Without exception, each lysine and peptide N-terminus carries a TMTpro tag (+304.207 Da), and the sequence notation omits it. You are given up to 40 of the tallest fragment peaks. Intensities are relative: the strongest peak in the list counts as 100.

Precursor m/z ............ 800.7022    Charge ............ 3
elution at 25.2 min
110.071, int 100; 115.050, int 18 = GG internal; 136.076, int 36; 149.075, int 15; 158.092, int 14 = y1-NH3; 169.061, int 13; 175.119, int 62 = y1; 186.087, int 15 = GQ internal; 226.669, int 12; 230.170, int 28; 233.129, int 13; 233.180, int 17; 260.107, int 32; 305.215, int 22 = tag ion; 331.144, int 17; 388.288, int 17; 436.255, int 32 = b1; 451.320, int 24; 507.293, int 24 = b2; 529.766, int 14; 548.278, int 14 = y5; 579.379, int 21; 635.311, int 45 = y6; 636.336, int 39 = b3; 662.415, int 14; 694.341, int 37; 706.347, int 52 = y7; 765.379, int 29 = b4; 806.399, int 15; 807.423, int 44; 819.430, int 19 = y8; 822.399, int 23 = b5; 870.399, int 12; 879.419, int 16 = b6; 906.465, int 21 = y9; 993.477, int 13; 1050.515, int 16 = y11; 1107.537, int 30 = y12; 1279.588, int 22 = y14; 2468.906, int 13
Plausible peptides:
  MAEEGGGGQGDGGSSLASGSTQR	0.99
Elemental formula: C87[13C]7H155N29[15N]2O40S; Calculated monoisotopic mass: 2399.0944 Da; Share of listed intensity explained: 50%; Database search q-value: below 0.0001; Source protein: F-box only protein 28 (FBXO28, Q9NVF7); Species: Homo sapiens; Observed mass: 2399.085 Da; Residues whose order the peaks leave open: G7-Q9, G10-D11, G13-S14, G19-Q22

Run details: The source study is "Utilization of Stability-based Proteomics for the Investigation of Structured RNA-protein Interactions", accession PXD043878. The biological material was derived from Homo sapiens. The sample: strain: LNCaP; material: nuclear lysate. The enzyme used for digestion was trypsin. Fragment spectra were generated by HCD and measured on Orbitrap Exploris 480.